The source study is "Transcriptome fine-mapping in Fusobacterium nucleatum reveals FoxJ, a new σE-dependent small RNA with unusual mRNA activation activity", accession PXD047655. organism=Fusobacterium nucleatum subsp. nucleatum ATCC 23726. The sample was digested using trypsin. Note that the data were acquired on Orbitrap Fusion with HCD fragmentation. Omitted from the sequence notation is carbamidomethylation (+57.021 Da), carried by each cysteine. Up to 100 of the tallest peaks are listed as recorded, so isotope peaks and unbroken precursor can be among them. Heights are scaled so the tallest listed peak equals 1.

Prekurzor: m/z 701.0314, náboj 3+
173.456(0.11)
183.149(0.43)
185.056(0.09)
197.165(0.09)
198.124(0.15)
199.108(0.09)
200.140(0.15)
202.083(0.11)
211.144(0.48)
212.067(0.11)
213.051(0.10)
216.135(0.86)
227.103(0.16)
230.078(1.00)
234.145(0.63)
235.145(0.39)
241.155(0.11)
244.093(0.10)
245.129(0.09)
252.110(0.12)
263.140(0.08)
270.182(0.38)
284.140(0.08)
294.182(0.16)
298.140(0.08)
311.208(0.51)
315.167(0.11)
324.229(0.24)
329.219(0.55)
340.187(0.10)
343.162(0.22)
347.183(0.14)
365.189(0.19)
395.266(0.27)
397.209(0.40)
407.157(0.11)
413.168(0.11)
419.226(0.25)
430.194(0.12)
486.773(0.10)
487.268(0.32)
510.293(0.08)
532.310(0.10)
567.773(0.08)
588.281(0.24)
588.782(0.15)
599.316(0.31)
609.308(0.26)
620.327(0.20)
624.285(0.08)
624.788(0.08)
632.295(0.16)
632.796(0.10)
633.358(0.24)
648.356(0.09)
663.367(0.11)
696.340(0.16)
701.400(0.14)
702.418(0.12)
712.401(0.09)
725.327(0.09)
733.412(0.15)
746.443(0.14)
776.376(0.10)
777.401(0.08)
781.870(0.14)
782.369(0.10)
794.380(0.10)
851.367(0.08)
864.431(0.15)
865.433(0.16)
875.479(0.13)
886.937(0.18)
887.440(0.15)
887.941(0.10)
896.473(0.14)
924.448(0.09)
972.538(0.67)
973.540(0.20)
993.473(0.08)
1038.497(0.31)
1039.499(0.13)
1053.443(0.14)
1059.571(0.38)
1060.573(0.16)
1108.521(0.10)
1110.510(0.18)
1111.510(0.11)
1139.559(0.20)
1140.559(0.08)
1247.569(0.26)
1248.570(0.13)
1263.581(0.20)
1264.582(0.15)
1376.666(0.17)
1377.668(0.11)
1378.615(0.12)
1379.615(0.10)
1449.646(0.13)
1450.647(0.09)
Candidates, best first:
  SKLPIIAMHNQNDEIYSK - 0.99
Modifications: none; Precursor mass error: +2.4 ppm; Bonds covered: 10 of 17; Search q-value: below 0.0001; Source protein: Dihydropteroate synthase (folP, D5RF44); Residues: 136-153; Observed mass: 2100.072 Da; Order taken from the database: S1-K2, P4-I5, N10-E14, S17-K18
Peak annotations:
- y2, 234.145
- y3, 397.209
- y3++, 199.108
- y4, 510.293
- y9, 1110.510
- y10, 1247.569
- y10++, 624.285
- y11, 1378.615
- y12, 1449.646
- y12++, 725.327
- y13++, 781.870
- y15++, 886.937
- b2, 216.135
- b3, 329.219
- b5++, 270.182
- b2-H2O, 198.124
- b3-H2O, 311.208
- int LPI, 324.229
- int PIIA, 395.266
- int PIIAMH, 663.367
- y10++ 13C, 624.788
- y13++ 13C, 782.369
- y15++ 13C, 887.440
- y15++ 13C2, 887.941
- y9 13C, 1111.510
- y10 13C, 1248.570
- y11 13C, 1379.615
- y12 13C, 1450.647
Probably co-isolated: DNISPEITISNAK, 2+, precursor 701.37. Ions: b2 230.078, b3 343.162, y4 419.226, b4 430.194, y5 532.310, y6 633.358, y7 746.443, y8 875.479, y9 972.538, y10 1059.571